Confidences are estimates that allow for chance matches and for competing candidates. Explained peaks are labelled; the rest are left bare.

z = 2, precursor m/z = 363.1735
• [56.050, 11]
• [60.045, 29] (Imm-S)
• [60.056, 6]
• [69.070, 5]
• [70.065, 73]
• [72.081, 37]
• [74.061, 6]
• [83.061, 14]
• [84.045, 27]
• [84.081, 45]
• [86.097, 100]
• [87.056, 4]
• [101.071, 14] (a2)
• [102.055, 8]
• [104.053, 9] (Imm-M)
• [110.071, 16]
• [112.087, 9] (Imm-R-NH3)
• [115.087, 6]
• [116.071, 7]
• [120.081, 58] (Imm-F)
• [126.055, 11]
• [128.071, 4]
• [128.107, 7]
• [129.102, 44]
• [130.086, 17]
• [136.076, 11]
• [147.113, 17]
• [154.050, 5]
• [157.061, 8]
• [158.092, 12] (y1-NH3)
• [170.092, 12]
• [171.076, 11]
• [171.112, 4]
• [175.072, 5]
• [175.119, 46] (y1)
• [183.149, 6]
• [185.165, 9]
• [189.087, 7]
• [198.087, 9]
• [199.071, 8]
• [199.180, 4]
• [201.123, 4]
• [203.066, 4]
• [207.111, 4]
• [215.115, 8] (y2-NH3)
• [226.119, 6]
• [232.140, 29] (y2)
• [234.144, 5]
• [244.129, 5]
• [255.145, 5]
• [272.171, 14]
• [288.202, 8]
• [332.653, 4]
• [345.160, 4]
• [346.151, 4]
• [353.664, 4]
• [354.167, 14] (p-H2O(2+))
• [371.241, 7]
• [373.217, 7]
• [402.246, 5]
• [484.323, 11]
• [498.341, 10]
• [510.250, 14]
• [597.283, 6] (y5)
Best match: AGMFSGR (moderate, 80%); else none of these (very weak, 20%)

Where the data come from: The sample under study is from Saccharomyces cerevisiae. Recorded for this sample: material: purified Dot1p protein (gel band). The peptides come from proteins digested with trypsin. Instrument = Q Exactive HF.